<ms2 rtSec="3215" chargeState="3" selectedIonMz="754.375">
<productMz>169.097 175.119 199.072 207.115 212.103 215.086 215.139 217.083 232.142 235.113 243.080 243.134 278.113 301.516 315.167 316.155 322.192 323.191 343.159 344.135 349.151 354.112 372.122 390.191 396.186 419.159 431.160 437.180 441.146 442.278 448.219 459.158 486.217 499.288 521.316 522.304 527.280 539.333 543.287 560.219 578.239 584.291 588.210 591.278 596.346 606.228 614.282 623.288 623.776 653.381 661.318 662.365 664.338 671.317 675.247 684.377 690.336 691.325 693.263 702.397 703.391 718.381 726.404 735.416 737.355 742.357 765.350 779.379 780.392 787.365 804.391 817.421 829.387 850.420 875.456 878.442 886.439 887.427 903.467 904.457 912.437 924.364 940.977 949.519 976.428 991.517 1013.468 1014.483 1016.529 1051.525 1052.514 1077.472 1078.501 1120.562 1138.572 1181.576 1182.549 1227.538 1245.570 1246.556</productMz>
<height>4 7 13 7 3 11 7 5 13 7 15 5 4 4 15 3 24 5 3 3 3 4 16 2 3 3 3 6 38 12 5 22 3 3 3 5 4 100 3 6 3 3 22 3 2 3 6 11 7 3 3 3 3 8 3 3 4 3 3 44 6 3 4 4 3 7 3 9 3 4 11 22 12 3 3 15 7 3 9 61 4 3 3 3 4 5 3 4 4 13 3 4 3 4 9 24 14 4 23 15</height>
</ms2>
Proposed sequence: LEGGVAYNVIPATM(+15.99)SASFDFR (99%)
PTMs: oxidation on M14
Molecular formula: C101H153N25O32S
Backbone bonds with an ion: 14 of 20
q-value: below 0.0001
Protein match: Aminoacylase-1 (ACY1, Q03154)
Residues: 256-276
Taxon: Homo sapiens
Precursor neutral mass: 2260.103 Da
Residues the ladder does not order: L1-E2, G3-A6, P11-A12, F18-D19
Fragment ions: y1 175.119, a2 215.139, b2 243.134, y2 322.192, a6 499.288, b6 527.280, y4 584.291, y11-H2O 2+ 614.282, y11 2+ 623.288, y5 671.317, b7 690.336, y6 742.357, b8-NH3 787.365, b8 804.391, y7 829.387, b9-NH3 886.439, b9 903.467, y8 976.428, y9-CH4SO 1013.468, b10 1016.529, y9 1077.472, y11-H2O 1227.538, y11 1245.570

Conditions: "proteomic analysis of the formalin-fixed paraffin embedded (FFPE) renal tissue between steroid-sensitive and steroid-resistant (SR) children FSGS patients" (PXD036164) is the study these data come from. This sample is of Homo sapiens origin. Pediatric focal segmental glomerulosclerosis patients were compared by steroid response to find proteins and pathways linked to steroid resistance. Formalin-fixed paraffin-embedded renal biopsies from steroid-sensitive and steroid-resistant patients were profiled by label-free LC-MS/MS proteomics. Experimental condition: material: kidney biopsy, formalin-fixed paraffin-embedded; clinical group: focal segmental glomerulosclerosis (children). Proteins were cut into peptides with trypsin. Acquisition: HCD on Q Exactive HF.